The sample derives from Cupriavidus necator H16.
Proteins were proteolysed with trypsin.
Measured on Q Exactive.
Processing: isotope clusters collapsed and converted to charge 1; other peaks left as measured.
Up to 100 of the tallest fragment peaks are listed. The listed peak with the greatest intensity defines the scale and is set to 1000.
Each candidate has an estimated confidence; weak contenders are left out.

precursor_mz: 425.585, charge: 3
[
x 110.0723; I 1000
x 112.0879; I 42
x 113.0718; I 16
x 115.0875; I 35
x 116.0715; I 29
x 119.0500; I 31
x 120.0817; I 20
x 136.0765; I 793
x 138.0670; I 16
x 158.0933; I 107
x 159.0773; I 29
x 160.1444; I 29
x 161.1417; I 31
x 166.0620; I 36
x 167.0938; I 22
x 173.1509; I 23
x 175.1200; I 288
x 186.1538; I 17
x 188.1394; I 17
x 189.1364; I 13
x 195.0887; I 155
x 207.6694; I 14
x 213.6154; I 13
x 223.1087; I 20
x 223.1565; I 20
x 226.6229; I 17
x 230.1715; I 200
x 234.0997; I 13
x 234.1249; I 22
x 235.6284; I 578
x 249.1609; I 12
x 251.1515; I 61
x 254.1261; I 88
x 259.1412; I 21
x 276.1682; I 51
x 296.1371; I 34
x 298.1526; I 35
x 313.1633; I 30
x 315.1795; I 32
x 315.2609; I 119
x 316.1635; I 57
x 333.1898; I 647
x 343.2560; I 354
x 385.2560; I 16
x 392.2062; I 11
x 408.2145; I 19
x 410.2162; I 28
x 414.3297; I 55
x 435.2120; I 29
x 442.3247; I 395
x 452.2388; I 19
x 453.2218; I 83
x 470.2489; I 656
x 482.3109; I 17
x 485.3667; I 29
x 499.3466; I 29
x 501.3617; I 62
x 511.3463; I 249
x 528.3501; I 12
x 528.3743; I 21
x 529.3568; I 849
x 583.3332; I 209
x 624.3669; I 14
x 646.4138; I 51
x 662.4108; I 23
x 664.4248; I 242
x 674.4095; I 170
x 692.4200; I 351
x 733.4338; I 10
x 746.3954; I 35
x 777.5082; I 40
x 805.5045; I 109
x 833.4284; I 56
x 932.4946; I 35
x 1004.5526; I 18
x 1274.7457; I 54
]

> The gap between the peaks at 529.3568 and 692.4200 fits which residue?
Taking the difference yields 163.0632, in agreement with tyrosine (Y), residue mass 163.0633.

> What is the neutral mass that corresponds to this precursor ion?
First m/z − 1.00728, then × 3: 1273.733 Da.

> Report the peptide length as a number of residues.
Number of residues: 9.

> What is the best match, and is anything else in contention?
[+229.1629]-LVSYLHGTR
Confidence in the match: firm

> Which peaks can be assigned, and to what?
110.0723 is immonium H | 112.0879 is immonium R-NH3 | 136.0765 is immonium Y | 158.0933 is y1-NH3+ | 159.0773 is internal-GT | 167.0938 is internal-HG-CO | 175.1200 is y1+ | 195.0887 is internal-HG | 223.1565 is internal-LH-CO | 226.6229 is y4-H2O++ | 230.1715 is whole tag | 235.6284 is y4++ | 251.1515 is internal-LH | 259.1412 is y2-NH3+ | 276.1682 is y2+ | 296.1371 is internal-HGT | 315.1795 is y3-H2O+ | 315.2609 is a1+ | 316.1635 is y3-NH3+ | 333.1898 is y3+ | 343.2560 is b1+ | 408.2145 is y7-H2O++ | 414.3297 is a2+ | 442.3247 is b2+ | 452.2388 is y4-H2O+ | 453.2218 is y4-NH3+ | 470.2489 is y4+ | 501.3617 is a3+ | 511.3463 is b3-H2O+ | 529.3568 is b3+ | 583.3332 is y5+ | 664.4248 is a4+ | 674.4095 is b4-H2O+ | 692.4200 is b4+ | 746.3954 is y6+ | 777.5082 is a5+ | 805.5045 is b5+ | 833.4284 is y7+ | 932.4946 is y8+ | 1274.7457 is precursor+

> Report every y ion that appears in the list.
y1, y2, y3, y4, y5, y6, y7 and y8.